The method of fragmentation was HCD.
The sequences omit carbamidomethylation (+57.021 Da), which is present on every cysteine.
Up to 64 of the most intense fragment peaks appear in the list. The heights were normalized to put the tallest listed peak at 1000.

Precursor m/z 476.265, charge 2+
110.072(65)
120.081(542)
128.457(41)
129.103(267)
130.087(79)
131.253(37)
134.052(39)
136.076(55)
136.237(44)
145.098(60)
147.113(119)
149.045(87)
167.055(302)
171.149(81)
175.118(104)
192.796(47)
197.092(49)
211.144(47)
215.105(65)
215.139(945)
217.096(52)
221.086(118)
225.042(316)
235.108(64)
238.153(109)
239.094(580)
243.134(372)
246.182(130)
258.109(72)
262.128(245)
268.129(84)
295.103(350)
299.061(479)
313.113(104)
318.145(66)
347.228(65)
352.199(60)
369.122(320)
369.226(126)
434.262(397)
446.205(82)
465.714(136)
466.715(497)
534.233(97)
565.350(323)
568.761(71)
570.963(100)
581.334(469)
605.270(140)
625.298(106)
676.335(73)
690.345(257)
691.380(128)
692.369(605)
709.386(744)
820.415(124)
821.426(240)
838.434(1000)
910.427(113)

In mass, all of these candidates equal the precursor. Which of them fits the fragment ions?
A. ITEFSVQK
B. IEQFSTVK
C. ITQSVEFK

The answer is IEQFSTVK, option B.

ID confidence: fairly high, 90%
Fragment assignments: 838.434 (y7); 215.139 (a2); 709.386 (y6); 692.369 (y6-NH3); 120.081 (imm. F); 581.334 (y5); 434.262 (y4); 243.134 (b2); 129.103 (y1-H2O); 246.182 (y2); 691.380 (y6-H2O); 820.415 (y7-H2O); 147.113 (y1); 130.087 (y1-NH3); 258.109 (int(EQ)); 347.228 (y3); 235.108 (int(FS)); 217.096 (int(FS-H2O))